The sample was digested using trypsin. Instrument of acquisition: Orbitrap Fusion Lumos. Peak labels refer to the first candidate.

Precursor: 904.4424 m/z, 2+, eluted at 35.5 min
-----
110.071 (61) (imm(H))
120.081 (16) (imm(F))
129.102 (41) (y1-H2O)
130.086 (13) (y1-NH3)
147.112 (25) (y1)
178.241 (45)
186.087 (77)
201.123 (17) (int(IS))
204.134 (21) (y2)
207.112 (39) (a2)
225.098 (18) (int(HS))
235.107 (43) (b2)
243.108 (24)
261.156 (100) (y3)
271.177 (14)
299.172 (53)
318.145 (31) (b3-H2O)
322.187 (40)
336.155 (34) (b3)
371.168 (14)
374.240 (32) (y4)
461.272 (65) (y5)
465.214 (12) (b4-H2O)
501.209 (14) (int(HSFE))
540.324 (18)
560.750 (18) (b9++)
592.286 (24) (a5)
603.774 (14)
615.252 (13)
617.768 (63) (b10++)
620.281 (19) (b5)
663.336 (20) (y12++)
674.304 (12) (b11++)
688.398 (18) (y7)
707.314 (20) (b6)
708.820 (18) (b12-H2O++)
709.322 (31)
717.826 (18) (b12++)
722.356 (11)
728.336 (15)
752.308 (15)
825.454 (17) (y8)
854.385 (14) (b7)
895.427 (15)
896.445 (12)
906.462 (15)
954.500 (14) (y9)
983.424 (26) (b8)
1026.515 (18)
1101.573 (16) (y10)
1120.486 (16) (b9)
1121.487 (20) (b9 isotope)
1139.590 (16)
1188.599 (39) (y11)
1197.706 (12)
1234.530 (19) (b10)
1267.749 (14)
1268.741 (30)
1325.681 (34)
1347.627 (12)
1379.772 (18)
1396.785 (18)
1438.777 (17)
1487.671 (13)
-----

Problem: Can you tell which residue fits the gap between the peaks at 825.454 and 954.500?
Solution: Gap of 129.046 observed, consistent with residue mass 129.043 for glutamate (E).

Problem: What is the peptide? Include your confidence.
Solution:
1. SFTFHSFEHNISIGGK (prob. 99%)

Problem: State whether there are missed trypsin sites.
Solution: No missed sites.

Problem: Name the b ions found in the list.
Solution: b2, b3, b5, b6, b7, b8, b9, b10, b11 and b12.

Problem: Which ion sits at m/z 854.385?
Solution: mz=854.385; ion=b7; description=the first 7 residues (SFTFHSF), charge 1+